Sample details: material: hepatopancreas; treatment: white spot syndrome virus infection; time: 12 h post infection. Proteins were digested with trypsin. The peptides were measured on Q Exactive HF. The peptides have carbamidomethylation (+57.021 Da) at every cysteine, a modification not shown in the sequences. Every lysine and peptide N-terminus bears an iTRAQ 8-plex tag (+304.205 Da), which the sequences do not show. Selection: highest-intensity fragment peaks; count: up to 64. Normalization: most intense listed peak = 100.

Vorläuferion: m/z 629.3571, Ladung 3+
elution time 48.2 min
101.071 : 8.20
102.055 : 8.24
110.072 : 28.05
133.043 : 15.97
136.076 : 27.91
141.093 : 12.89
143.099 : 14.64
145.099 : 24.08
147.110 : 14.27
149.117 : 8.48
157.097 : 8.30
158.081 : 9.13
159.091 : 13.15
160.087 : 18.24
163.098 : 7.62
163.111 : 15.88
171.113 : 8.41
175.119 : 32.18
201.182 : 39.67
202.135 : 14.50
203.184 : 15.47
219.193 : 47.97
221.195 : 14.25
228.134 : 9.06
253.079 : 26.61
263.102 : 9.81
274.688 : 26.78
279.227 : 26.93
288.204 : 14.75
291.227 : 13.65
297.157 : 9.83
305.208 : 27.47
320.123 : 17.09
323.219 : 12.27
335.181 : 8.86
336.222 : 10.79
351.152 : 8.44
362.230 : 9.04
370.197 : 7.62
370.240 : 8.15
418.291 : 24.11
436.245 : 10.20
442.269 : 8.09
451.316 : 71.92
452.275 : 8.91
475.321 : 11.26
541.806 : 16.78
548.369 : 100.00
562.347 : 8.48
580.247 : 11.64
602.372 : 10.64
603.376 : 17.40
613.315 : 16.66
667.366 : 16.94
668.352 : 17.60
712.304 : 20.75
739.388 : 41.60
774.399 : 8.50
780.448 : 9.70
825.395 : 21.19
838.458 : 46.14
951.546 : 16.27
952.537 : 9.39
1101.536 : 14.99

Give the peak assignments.
m/z 548.369: y2
m/z 451.316: y1
m/z 838.458: b5
m/z 739.388: b4
m/z 274.688: y2++
m/z 668.352: b3
m/z 951.546: b6
m/z 133.043: immonium C(cam)
m/z 452.275: b1
m/z 102.055: immonium E

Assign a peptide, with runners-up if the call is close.
* FSEAVLNCLPK 0.99

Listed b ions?
b1, b3, b4, b5 and b6.

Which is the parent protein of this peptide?
Protein DIS3 homolog (C7M84_000774, A0A3R7PXU6), residues 297 to 307; it is shared, with other genes numbering 1.

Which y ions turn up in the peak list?
y1 and y2.

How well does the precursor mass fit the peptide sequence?
Calc. m/z 629.3604, error -5.2 ppm.